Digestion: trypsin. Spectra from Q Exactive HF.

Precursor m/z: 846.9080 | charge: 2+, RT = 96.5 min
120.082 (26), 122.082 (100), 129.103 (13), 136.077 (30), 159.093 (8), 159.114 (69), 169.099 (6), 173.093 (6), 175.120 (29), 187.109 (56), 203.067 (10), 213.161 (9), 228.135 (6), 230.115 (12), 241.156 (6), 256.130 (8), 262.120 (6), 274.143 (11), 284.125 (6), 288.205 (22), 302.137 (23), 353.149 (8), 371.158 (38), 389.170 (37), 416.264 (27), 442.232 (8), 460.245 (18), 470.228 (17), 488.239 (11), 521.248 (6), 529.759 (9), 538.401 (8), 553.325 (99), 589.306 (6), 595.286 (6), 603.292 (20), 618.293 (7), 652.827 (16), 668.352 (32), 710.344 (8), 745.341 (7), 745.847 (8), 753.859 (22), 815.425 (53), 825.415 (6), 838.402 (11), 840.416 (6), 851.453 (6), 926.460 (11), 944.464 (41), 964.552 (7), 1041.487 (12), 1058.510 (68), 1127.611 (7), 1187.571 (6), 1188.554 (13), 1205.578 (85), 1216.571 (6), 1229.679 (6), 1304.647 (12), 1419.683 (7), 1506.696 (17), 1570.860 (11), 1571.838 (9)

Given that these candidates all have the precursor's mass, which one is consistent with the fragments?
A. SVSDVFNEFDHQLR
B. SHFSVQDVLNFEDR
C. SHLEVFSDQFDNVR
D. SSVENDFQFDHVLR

Answer: A, SVSDVFNEFDHQLR. Counting the matched b and y ions gives 21 for A, 1 for B, 1 for C and 5 for D.

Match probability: 99%
Explained peaks:
mz,ion
120.082,immonium F
159.114,a2
169.099,b2-H2O
175.120,y1
187.109,b2
203.067,internal SD
256.130,b3-H2O
262.120,internal FN
274.143,b3
284.125,internal VSD-H2O
288.205,y2
302.137,internal VSD
371.158,b4-H2O
389.170,b4
416.264,y3
460.245,a5
470.228,b5-H2O
488.239,b5
521.248,y8-NH3++
529.759,y8++
553.325,y4
603.292,y9++
652.827,y10++
668.352,y5
710.344,y11++
745.341,y12-NH3++
745.847,y12-NH3++ M+1
753.859,y12++
815.425,y6
838.402,p-NH3++
926.460,y7-H2O
944.464,y7
1041.487,y8-NH3
1058.510,y8
1187.571,y9-H2O
1188.554,y9-NH3
1205.578,y9
1304.647,y10
1419.683,y11
1506.696,y12